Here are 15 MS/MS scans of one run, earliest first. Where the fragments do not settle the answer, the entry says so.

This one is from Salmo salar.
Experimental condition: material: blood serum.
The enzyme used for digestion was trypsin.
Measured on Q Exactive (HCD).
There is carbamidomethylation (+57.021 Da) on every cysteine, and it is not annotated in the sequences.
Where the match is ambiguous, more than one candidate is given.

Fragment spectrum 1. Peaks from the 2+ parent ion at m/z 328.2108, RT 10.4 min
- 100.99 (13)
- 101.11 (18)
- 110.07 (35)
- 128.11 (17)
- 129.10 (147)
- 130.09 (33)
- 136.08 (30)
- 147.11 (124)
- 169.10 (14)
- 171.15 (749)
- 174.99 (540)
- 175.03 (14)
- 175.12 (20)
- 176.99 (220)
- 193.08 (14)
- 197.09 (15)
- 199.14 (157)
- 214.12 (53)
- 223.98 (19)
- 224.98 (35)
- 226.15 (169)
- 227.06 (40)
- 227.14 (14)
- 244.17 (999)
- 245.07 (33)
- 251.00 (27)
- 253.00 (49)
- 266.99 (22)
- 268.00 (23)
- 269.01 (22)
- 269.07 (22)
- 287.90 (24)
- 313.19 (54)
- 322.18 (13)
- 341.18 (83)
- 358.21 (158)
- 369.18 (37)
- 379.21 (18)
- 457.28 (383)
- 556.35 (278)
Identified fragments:
147.11  y1 +K
457.28  y5
556.35  y6 +V
199.14  b2 +VV
129.10  y1-H2O
130.09  y1-NH3
171.15  a2
214.12  internal AAA
101.11  imm K
Peptide candidates:
#1 VVPAAAK [0.30]

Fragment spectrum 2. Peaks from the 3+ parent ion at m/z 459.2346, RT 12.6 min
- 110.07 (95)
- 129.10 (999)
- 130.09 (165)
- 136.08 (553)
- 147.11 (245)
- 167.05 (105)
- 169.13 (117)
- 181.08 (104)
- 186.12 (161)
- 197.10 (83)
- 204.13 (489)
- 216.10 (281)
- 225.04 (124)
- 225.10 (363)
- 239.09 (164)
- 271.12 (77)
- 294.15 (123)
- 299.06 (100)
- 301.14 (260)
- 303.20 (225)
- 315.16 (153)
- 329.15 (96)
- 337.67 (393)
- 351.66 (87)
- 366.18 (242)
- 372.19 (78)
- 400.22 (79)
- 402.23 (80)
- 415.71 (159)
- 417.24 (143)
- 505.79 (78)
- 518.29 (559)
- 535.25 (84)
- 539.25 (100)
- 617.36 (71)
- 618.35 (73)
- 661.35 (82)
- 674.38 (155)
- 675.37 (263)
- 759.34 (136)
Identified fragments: -
Peptide candidates: none found

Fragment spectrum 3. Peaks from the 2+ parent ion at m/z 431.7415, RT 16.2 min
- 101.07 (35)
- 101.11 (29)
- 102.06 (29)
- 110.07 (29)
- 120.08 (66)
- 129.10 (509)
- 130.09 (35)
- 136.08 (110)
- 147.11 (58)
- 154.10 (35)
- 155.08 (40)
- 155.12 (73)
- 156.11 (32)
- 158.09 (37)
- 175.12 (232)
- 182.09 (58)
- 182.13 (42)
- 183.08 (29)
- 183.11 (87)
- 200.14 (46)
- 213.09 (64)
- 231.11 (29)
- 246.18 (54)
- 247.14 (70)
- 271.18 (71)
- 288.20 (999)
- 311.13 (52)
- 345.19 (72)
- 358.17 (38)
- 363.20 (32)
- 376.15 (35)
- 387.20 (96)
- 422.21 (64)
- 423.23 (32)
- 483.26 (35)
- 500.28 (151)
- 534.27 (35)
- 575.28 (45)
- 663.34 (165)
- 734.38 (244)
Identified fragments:
175.12  y1 +R
288.20  y2 +L
500.28  y4 +PD
663.34  y5 +Y
734.38  y6 +A
200.14  b2 +KA
363.20  b3 +Y
575.28  b5 +PD
158.09  y1-NH3
271.18  y2-NH3
483.26  y4-NH3
182.13  b2-H2O
183.11  b2-NH3
345.19  b3-H2O
101.11  a1
423.23  parent-NH3++
213.09  internal PD
376.15  internal YPD
136.08  imm Y
Peptide candidates:
#1 KAYPDLR [0.99]
Theoretical neutral mass: 861.4709 Da
Taxon: Salmo salar

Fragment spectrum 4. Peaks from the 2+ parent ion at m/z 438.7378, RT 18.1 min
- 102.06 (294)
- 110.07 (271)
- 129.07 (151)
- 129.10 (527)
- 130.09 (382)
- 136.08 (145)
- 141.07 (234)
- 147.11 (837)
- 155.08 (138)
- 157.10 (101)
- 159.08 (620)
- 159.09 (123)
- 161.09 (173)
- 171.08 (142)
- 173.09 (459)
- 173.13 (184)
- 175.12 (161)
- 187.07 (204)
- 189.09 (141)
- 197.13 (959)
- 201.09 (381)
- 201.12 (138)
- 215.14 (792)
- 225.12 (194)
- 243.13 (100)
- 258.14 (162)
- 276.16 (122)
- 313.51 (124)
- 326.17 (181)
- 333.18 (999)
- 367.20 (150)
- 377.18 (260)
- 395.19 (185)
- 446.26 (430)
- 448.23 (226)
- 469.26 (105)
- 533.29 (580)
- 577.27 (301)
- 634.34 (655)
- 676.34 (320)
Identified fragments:
147.11  y1 +K
276.16  y2 +E
333.18  y3 +G
446.26  y4 +I
533.29  y5 +S
634.34  y6 +T
243.13  b2 +EL
129.10  y1-H2O
130.09  y1-NH3
258.14  y2-H2O
225.12  b2-H2O
326.17  b3-H2O
102.06  a1
215.14  a2
159.08  internal GE-CO
161.09  internal TS-CO
171.08  internal TS-H2O
173.13  internal SI-CO
187.07  internal GE
189.09  internal TS
201.12  internal SI
Peptide candidates:
#1 ELTSIGEK [0.99]
Theoretical neutral mass: 875.4600 Da
Taxon: Salmo salar

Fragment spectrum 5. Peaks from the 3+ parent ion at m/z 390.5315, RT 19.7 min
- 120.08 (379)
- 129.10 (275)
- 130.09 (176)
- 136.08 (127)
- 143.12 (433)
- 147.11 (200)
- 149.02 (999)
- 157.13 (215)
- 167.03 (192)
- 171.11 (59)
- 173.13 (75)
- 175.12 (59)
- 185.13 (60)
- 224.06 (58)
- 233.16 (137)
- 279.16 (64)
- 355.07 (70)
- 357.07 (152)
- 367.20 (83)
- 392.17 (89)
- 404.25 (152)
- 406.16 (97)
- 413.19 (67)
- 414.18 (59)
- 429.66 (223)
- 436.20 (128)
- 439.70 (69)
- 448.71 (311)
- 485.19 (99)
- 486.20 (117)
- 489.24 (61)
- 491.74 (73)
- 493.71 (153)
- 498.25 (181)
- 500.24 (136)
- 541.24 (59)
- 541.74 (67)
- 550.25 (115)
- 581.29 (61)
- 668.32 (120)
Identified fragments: -
Peptide candidates: no peptide assigned

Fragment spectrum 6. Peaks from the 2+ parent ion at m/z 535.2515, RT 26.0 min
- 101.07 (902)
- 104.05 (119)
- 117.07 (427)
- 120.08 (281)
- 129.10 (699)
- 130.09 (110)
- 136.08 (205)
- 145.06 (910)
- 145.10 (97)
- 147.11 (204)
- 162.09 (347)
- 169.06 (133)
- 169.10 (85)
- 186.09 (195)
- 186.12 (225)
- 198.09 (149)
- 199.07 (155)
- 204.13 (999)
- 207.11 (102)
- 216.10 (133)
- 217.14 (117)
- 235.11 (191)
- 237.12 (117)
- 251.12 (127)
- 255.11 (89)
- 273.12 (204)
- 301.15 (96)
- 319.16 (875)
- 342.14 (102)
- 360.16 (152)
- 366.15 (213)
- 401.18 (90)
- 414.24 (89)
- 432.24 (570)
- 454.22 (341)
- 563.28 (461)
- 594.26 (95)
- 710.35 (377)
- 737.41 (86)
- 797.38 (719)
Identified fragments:
147.11  y1 +K
204.13  y2 +G
319.16  y3 +D
432.24  y4 +I
563.28  y5 +M
710.35  y6 +F
797.38  y7 +S
145.06  b2 +SG
273.12  b3 +Q
129.10  y1-H2O
130.09  y1-NH3
186.12  y2-H2O
301.15  y3-H2O
414.24  y4-H2O
454.22  y8-H2O++
255.11  b3-H2O
342.14  b4-H2O
117.07  a2
186.09  internal GQ
198.09  internal QS-H2O
207.11  internal SF-CO
216.10  internal QS
235.11  internal SF
360.16  internal MID
366.15  internal SFM
101.07  imm Q
104.05  imm M
120.08  imm F
Peptide candidates:
#1 SGQSFMIDGK [0.99]
Theoretical neutral mass: 1068.4910 Da
Taxon: Salmo salar

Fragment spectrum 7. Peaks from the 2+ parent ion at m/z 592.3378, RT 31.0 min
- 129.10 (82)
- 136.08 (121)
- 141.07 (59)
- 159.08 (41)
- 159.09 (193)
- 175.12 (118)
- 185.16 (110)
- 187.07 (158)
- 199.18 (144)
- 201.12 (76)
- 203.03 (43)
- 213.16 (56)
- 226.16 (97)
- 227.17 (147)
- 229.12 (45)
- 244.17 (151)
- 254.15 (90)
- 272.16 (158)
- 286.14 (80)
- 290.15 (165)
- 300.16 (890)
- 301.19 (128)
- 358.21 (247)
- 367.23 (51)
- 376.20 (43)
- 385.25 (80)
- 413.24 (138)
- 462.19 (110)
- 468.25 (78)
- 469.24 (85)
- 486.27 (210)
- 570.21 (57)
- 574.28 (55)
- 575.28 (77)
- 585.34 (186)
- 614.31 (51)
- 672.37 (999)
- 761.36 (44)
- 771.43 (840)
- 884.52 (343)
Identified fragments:
244.17  y2 +PK
301.19  y3 +G
358.21  y4 +G
486.27  y5 +Q
585.34  y6 +V
672.37  y7 +S
771.43  y8 +V
884.52  y9 +L
187.07  b2 +AD
300.16  b3 +I
413.24  b4 +L
129.10  y1-H2O
226.16  y2-H2O
469.24  y5-NH3
159.08  a2
272.16  a3
385.25  a4
185.16  internal LV-CO
199.18  internal IL-CO
201.12  internal DI-CO
213.16  internal LV
227.17  internal IL
229.12  internal DI
Peptide candidates:
#1 ADILVSVQGGPK [0.99]
Theoretical neutral mass: 1182.6608 Da
Taxon: Salmo salar

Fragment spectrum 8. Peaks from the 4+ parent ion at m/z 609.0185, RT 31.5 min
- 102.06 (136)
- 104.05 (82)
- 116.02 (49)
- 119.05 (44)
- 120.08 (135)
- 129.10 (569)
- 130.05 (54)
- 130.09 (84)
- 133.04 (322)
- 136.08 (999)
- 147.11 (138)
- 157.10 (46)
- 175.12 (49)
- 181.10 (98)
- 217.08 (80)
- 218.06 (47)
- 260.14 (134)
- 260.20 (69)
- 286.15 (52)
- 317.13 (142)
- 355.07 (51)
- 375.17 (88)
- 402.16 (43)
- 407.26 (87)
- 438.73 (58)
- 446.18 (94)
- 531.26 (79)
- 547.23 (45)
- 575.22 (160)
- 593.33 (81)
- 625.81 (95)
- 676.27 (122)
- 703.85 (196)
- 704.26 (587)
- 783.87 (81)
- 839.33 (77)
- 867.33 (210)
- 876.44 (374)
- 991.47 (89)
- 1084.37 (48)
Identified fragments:
147.11  y1 +K
260.20  y2 +L
407.26  y3 +F
593.33  y5 +GE
876.44  y8 +PGE
438.73  y8++
991.47  y9 +D
625.81  y11++ +MK
703.85  y13++ +GV
783.87  y14++ +C
286.15  b2 +RE
446.18  b3 +C
575.22  b4 +E
704.26  b5 +E
867.33  b6 +Y
1084.37  b8 +CG
676.27  b17+++
129.10  y1-H2O
130.09  y1-NH3
260.14  y4-NH3++
547.23  a4
839.33  a6
157.10  internal GV
218.06  internal CG
317.13  internal CGV
375.17  internal MKD
102.06  imm E
104.05  imm M
120.08  imm F
133.04  imm C(cam)
136.08  imm Y
Peptide candidates:
#1 RECEEYCGVMKDPGEGEFLK [0.99]
Theoretical neutral mass: 2432.0447 Da
Taxon: Salmo salar

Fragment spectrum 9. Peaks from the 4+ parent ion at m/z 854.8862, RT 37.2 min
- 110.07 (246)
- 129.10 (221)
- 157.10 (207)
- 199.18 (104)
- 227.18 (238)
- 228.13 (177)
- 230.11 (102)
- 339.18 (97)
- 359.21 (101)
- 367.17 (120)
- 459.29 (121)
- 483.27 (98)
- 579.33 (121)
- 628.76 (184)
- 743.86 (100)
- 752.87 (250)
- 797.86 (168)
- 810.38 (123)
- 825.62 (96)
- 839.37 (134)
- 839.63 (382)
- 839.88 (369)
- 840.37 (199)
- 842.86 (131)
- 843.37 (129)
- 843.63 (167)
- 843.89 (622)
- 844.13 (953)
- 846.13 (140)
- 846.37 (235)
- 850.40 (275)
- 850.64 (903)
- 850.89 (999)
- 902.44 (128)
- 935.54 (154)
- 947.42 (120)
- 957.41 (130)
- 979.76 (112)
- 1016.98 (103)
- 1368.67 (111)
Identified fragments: -
Peptide candidates: none found

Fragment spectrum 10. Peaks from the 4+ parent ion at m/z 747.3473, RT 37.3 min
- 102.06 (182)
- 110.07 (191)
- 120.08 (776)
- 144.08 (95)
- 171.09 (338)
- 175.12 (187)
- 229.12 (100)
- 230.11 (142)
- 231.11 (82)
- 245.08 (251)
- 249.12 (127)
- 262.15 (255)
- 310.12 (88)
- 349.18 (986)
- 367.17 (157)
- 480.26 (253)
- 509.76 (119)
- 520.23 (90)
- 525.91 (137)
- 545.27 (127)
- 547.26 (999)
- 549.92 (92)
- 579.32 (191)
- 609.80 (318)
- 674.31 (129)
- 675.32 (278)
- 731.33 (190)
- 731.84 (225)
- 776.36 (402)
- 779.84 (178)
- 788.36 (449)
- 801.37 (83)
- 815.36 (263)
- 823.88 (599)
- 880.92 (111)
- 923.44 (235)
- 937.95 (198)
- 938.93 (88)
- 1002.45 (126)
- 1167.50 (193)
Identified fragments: -
Peptide candidates: not identified

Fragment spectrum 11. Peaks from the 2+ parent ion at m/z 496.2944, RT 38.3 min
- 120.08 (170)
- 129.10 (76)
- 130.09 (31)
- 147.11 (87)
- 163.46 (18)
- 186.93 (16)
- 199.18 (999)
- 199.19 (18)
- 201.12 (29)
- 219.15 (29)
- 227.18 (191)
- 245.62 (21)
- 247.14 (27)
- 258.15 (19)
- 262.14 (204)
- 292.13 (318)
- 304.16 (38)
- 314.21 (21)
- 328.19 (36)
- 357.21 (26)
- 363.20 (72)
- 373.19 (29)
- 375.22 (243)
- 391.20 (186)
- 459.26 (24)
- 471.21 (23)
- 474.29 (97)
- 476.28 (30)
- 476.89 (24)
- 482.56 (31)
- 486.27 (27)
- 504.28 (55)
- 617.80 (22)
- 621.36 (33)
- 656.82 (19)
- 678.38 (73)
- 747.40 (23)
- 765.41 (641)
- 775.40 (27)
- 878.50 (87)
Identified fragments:
147.11  y1 +K
262.14  y2 +D
375.22  y3 +L
474.29  y4 +V
621.36  y5 +F
678.38  y6 +G
765.41  y7 +S
878.50  y8 +L
227.18  b2 +LL
314.21  b3 +S
129.10  y1-H2O
130.09  y1-NH3
357.21  y3-H2O
747.40  y7-H2O
199.18  a2
201.12  internal LS
219.15  internal FV-CO
247.14  internal FV
292.13  internal SGF
304.16  internal GFV
328.19  internal VLD
391.20  internal SGFV
120.08  imm F
Peptide candidates:
#1 LLSGFVLDK [0.99]
Theoretical neutral mass: 990.5750 Da

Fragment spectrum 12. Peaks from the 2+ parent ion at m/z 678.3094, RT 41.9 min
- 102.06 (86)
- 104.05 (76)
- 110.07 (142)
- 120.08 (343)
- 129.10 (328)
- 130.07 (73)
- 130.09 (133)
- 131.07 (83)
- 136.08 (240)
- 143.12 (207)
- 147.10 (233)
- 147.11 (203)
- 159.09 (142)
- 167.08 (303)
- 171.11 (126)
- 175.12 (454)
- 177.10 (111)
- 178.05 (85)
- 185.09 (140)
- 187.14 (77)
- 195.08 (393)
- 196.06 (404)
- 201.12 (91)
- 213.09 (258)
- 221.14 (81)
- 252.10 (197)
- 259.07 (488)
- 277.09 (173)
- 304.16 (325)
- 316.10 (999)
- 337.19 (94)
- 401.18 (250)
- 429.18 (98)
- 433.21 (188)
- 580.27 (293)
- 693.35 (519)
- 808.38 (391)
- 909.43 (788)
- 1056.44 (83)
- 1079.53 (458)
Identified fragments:
175.12  y1 +R
304.16  y2 +E
433.21  y3 +E
580.27  y4 +F
693.35  y5 +L
808.38  y6 +D
909.43  y7 +T
1079.53  y9 +GL
277.09  b2 +EM(ox)
213.09  b2-CH4SO
259.07  b2-H2O
316.10  b3-H2O
429.18  b4-H2O
102.06  a1
143.12  internal GL-CO
171.11  internal GL
104.05  imm M
120.08  imm F
Peptide candidates:
#1 EM(ox)GLTDLFEER [0.99]
Theoretical neutral mass: 1354.6075 Da
Taxon: Salmo salar

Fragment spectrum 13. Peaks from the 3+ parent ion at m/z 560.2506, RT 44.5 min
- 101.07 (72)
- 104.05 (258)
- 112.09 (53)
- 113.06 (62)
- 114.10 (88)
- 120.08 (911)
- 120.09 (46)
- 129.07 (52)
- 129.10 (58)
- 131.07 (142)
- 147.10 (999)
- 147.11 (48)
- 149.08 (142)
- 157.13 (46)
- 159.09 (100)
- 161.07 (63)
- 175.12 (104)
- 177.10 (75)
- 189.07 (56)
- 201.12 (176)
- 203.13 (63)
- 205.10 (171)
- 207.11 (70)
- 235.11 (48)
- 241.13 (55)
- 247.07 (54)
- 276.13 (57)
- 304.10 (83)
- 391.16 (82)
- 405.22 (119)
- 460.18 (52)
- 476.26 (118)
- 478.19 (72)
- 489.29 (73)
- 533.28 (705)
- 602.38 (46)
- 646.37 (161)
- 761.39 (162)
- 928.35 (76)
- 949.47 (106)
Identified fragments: -
Peptide candidates: unassigned

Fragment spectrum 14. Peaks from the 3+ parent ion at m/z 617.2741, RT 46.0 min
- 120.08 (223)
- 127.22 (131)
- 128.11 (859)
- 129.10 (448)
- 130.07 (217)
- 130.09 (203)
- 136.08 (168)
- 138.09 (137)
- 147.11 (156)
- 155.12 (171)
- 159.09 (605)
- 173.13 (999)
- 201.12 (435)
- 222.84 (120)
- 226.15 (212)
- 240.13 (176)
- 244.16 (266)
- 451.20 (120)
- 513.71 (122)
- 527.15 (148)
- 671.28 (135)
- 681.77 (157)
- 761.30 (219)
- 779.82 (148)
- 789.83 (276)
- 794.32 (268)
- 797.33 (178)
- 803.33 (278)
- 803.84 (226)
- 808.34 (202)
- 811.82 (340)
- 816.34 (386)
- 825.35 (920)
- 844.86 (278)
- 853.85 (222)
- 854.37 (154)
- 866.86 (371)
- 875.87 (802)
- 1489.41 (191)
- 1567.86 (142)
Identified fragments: -
Peptide candidates: unassigned

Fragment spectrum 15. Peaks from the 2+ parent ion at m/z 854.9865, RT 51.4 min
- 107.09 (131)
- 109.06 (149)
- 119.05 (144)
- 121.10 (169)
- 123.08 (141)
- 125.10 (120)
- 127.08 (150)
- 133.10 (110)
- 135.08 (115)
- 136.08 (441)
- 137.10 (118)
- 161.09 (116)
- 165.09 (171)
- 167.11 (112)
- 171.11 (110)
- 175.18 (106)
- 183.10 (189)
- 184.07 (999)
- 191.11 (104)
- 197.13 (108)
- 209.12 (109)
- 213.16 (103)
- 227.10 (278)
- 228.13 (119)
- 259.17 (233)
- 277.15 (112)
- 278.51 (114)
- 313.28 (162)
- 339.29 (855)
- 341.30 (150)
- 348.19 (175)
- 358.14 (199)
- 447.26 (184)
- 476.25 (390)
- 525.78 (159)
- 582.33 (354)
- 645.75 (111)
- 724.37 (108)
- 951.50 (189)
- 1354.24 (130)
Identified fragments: -
Peptide candidates: no peptide assigned